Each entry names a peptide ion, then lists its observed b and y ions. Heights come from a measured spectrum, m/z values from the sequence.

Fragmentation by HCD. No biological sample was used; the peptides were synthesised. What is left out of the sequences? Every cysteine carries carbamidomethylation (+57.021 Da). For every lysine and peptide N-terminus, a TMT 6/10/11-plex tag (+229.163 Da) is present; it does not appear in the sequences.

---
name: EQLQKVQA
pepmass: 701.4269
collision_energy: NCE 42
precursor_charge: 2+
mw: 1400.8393
peakList:
  359.2128: 88  # b1
  487.2714: 100  # b2
  543.3396: 85  # b5++
  592.8738: 33  # b6++
  600.3555: 59  # b3
  656.9031: 26  # b7++
  674.4398: 40  # y4
  728.4140: 76  # b4
  802.4984: 24  # y5
  915.5825: 18  # y6
  1043.6411: 18  # y7

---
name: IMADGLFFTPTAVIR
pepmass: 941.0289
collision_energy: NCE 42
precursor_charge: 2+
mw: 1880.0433
peakList:
  175.1190: 70  # y1
  288.2030: 11  # y2
  343.2543: 100  # b1
  387.2714: 10  # y3
  458.3085: 17  # y4
  474.2948: 52  # b2
  545.3318: 18  # b3
  656.4090: 28  # y6
  660.3588: 69  # b4
  717.3802: 62  # b5
  757.4567: 9  # y7
  830.4644: 69  # b6
  904.5251: 13  # y8
  977.5328: 43  # b7
  1051.5935: 11  # y9
  1124.6012: 11  # b8
  1221.6990: 58  # y11
  1225.6488: 8  # b9
  1336.7260: 5  # y12
  1407.7631: 8  # y13
  1538.8036: 14  # y14

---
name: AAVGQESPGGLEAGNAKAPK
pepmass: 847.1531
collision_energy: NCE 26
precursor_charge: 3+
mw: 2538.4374
peakList:
  301.2073: 35  # b1
  372.2444: 38  # b2
  376.2757: 8  # y1
  451.3154: 20  # y4++
  471.3128: 66  # b3
  473.3285: 90  # y2
  486.8340: 31  # y5++
  543.8554: 21  # y6++
  544.3656: 46  # y3
  572.3661: 19  # y7++
  607.8847: 65  # y8++
  656.3929: 19  # b5
  672.4060: 18  # y9++
  785.4355: 38  # b6
  834.4958: 100  # y13++
  872.4675: 52  # b7
  878.0119: 55  # y14++
  942.5332: 18  # y15++
  998.5468: 28  # b17++
  1006.5625: 9  # y16++
  1034.0654: 41  # b18++
  1035.0732: 58  # y17++
  1084.6074: 28  # y18++
  1120.1260: 13  # y19++

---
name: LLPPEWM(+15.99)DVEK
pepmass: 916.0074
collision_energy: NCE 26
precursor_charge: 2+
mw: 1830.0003
peakList:
  343.2543: 30  # b1
  376.2757: 10  # y1
  456.3383: 100  # b2
  604.3867: 15  # y3
  688.3419: 35  # y9++
  1375.6765: 30  # y9

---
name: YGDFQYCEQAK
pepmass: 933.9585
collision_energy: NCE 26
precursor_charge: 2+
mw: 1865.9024
peakList:
  376.2757: 32  # y1
  393.2336: 23  # b1
  447.3128: 20  # y2
  450.2550: 5  # b2
  565.2819: 100  # b3
  575.3714: 20  # y3
  704.4140: 8  # y4
  712.3503: 12  # b4
  840.4089: 24  # b5
  864.4446: 20  # y5
  1003.4723: 14  # b6
  1027.5081: 21  # y6
  1155.5665: 13  # y7
  1163.5029: 6  # b7
  1292.5455: 15  # b8
  1302.6350: 62  # y8
  1417.6620: 5  # y9
  1420.6041: 12  # b9
  1474.6833: 19  # y10
  1491.6412: 14  # b10

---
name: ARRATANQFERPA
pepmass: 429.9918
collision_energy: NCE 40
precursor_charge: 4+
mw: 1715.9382
peakList:
  187.1077: 72  # y2
  205.1414: 9  # b3+++
  228.8204: 3  # b4+++
  229.1579: 4  # b2++
  262.5030: 12  # b5+++
  301.2073: 2  # b1
  307.2084: 8  # b3++
  324.1963: 26  # b7+++
  342.7270: 5  # b4++
  343.2088: 45  # y3
  366.8825: 7  # b8+++
  393.2508: 21  # b5++
  428.7693: 38  # b6++
  457.3084: 3  # b2
  472.2514: 100  # y4
  485.7908: 91  # b7++
  549.8201: 14  # b8++
  619.3198: 48  # y5
  687.8756: 2  # b10++
  747.3784: 4  # y6

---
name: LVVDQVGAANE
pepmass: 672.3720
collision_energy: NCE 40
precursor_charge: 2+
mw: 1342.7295
peakList:
  148.0604: 9  # y1
  262.1034: 21  # y2
  333.1405: 3  # y3
  343.2543: 37  # b1
  442.3227: 65  # b2
  541.3911: 50  # b3
  656.4180: 84  # b4
  784.4766: 100  # b5
  883.5450: 10  # b6
  940.5665: 17  # b7
  1011.6036: 5  # b8

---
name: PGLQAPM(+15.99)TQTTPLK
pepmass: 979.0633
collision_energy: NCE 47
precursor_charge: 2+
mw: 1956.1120
peakList:
  327.2230: 4  # b1
  376.2757: 86  # y1
  384.2444: 100  # b2
  489.3598: 12  # y2
  497.3285: 91  # b3
  586.4125: 74  # y3
  625.3871: 95  # b4
  687.4603: 13  # y4
  696.4242: 34  # b5
  788.5079: 4  # y5
  793.4769: 2  # b6
  916.5665: 4  # y6
  1017.6142: 2  # y7

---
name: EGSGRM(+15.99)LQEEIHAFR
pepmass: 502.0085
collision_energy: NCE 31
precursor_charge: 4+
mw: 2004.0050
peakList:
  175.1190: 12  # y1
  265.6453: 100  # y4++
  322.1874: 66  # y2
  358.6981: 6  # b5++
  359.2128: 3  # b1
  386.7086: 6  # y6++
  393.2245: 81  # y3
  432.2158: 6  # b6++
  451.2299: 3  # y7++
  488.7578: 16  # b7++
  530.2834: 75  # y4
  538.2699: 9  # b12+++
  552.7871: 19  # b8++
  571.8013: 3  # y9++
  617.3084: 38  # b9++
  643.3674: 16  # y5
  681.8297: 97  # b10++
  738.3717: 34  # b11++
  772.4100: 6  # y6
  901.4526: 3  # y7

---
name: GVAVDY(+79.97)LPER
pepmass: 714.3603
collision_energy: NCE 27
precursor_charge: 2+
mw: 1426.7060
peakList:
  175.1190: 86  # y1
  287.1917: 18  # b1
  304.1616: 4  # y2
  386.2601: 52  # b2
  401.2143: 45  # y3
  457.2972: 26  # b3
  514.2984: 6  # y4
  556.3656: 23  # b4
  671.3926: 100  # b5
  757.3280: 87  # y5
  872.3550: 13  # y6
  914.4222: 14  # b6
  971.4234: 10  # y7
  1027.5062: 36  # b7
  1042.4604: 22  # y8
  1141.5289: 4  # y9
  1253.6017: 27  # b9

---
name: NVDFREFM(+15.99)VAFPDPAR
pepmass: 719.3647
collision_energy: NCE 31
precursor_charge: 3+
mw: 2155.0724
peakList:
  175.1190: 16  # y1
  343.2088: 100  # y3
  344.2131: 12  # b1
  431.2426: 1  # b5++
  443.2816: 1  # b2
  495.7639: 1  # b6++
  555.2885: 9  # y5
  558.3085: 36  # b3
  642.8159: 2  # b8++
  692.3500: 3  # b9++
  702.3569: 2  # y6
  705.3769: 2  # b4
  727.8686: 6  # b10++
  773.3940: 3  # y7
  799.8928: 22  # y13++
  801.4028: 10  # b11++
  872.4625: 2  # y8
  906.9406: 2  # y15++
  907.4427: 76  # b13++
  991.4876: 3  # b15++